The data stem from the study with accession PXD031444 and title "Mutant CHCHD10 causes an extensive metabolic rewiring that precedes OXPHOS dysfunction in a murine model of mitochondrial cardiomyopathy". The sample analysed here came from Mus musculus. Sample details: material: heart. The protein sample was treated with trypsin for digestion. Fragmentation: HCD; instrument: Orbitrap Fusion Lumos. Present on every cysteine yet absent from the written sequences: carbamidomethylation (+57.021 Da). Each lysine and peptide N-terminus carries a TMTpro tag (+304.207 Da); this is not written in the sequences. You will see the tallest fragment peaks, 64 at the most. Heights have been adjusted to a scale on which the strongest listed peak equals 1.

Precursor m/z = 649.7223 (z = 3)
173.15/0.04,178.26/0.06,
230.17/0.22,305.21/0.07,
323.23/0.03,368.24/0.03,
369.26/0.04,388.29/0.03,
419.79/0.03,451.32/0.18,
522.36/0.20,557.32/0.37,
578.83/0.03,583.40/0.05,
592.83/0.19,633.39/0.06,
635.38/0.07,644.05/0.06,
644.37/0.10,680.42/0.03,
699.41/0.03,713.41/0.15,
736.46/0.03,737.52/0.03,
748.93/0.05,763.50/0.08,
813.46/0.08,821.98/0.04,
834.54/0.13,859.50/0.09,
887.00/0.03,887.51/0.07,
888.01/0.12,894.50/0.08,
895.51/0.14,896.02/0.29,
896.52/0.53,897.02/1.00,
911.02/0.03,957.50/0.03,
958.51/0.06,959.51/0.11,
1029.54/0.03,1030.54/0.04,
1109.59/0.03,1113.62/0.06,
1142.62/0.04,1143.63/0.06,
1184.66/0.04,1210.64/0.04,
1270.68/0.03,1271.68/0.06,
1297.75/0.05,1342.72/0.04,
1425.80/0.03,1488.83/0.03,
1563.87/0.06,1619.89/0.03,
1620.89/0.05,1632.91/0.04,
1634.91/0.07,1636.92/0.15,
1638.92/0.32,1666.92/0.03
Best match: KTCDALQAK (confidence 0.99)
Calculated mass: 1946.1441 Da
Intensity explained: 29%
Protein's organism: Mus musculus
Measured neutral mass: 1946.145 Da
Peak annotations: {"tag ion": 305.21, "b1++": 369.26, "b2++": 419.79, "y1": 451.32, "y2": 522.36, "b4++": 557.32, "b5++": 592.83, "y3-NH3": 633.39, "prec-NH3+++": 644.05, "b7++": 713.41, "b1": 737.52, "b8++": 748.93, "y4": 763.50, "y5": 834.54, "y7": 1109.59, "b4": 1113.62, "b5": 1184.66, "y8": 1210.64, "b6": 1297.75, "b7": 1425.80}